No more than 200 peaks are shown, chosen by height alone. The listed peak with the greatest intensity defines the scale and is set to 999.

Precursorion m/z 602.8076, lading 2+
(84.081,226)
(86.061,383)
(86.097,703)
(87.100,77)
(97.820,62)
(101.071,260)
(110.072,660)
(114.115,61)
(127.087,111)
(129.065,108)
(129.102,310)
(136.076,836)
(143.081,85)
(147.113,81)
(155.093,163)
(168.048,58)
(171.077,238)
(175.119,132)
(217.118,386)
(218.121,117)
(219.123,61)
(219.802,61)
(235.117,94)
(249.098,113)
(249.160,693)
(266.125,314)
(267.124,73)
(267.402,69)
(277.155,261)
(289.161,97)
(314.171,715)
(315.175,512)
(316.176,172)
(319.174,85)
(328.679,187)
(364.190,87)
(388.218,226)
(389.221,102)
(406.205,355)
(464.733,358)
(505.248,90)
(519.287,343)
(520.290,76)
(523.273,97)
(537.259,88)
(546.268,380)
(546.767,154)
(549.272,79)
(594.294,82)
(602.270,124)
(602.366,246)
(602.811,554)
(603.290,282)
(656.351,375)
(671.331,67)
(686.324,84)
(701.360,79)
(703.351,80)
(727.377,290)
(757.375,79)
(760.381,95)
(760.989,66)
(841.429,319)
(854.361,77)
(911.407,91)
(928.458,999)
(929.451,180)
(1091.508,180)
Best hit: IYSNAHLSGSR - high
Modifications: none
Calculated monoisotopic mass: 1203.5996 Da
Intensity explained: 55%
Backbone bonds with an ion: 9 of 10
Protein match: Glucose-1-phosphate adenylyltransferase, GlgD subunit (glgD, B0M9V9)
Location: 353-363
Measured neutral mass: 1203.601 Da
Order not shown by the fragments: G9-S10
Labelled peaks: 86.097 [imm(L/I)], 87.100 [imm(L/I) isotope], 110.072 [imm(H)], 136.076 [imm(Y)], 175.119 [y1], 249.160 [a2], 277.155 [b2], 319.174 [y3], 328.679 [y6^2+], 364.190 [b3], 406.205 [y4], 464.733 [y9^2+], 519.287 [y5], 520.290 [y5 isotope], 537.259 [y10-H2O^2+], 546.268 [y10^2+], 546.767 [y10^2+ isotope], 549.272 [b5], 594.294 [p-NH3^2+], 602.811 [p^2+], 656.351 [y6], 686.324 [b6], 727.377 [y7], 841.429 [y8], 928.458 [y9], 1091.508 [y10]

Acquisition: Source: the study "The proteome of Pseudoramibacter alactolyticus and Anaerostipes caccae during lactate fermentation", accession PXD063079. Species in the dataset: Anaerostipes caccae and Pseudoramibacter alactolyticus. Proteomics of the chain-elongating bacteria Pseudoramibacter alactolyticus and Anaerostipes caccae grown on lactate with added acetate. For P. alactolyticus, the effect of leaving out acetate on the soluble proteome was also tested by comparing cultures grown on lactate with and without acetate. The sample: material: cells; time: mid-exponential phase. Proteolysis was carried out with trypsin. The fragmentation method was HCD, and the measurements were made on Q Exactive.